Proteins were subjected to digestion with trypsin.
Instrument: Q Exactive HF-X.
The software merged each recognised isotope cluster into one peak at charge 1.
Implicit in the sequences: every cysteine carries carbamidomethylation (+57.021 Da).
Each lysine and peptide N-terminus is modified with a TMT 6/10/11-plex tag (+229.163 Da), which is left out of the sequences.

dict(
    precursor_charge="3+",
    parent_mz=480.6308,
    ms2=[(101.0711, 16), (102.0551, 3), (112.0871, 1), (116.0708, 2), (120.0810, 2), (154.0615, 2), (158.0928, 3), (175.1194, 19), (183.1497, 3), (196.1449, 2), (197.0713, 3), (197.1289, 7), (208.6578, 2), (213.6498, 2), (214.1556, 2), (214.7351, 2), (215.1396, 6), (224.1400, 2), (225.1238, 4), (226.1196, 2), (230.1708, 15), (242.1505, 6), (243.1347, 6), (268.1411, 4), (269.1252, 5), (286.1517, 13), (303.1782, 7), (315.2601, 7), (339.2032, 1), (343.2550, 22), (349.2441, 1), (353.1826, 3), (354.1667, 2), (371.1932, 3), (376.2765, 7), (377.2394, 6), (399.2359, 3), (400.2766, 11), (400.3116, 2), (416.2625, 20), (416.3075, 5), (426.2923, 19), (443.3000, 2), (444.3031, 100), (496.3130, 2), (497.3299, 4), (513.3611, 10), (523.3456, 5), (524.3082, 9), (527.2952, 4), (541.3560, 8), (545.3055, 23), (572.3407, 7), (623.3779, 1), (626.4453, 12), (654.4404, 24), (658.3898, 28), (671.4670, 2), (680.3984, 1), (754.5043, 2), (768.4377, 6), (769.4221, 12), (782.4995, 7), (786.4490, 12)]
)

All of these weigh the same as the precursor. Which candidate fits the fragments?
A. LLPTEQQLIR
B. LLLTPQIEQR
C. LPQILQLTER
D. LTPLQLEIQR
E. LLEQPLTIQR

The peptide is LTPLQLEIQR (D). Ion matches (b and y): 4 for A, 4 for B, 2 for C, 11 for D and 4 for E.

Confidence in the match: 99%
Fragment annotation:
ion	m/z
y1	175.1194
y2	303.1782
y3	416.2625
y4	545.3055
y5	658.3898
y6	786.4490
b1	343.2550
b2	444.3031
b3	541.3560
b4	654.4404
b5	782.4995
y1-NH3	158.0928
y2-NH3	286.1517
y3-NH3	399.2359
y4-H2O	527.2952
y6-H2O	768.4377
y6-NH3	769.4221
b2-H2O	426.2923
b3-H2O	523.3456
a1	315.2601
a2	416.3075
a3	513.3611
a4	626.4453
a5	754.5043
LQ-CO internal	214.1556
LE-CO internal	215.1396
LE-H2O internal	225.1238
LQ internal	242.1505
LE internal	243.1347
PLQ internal	339.2032
QLE-H2O internal	353.1826
QLE internal	371.1932
imm. Q	101.0711
imm. E	102.0551
imm. R-NH3	112.0871
whole tag	230.1708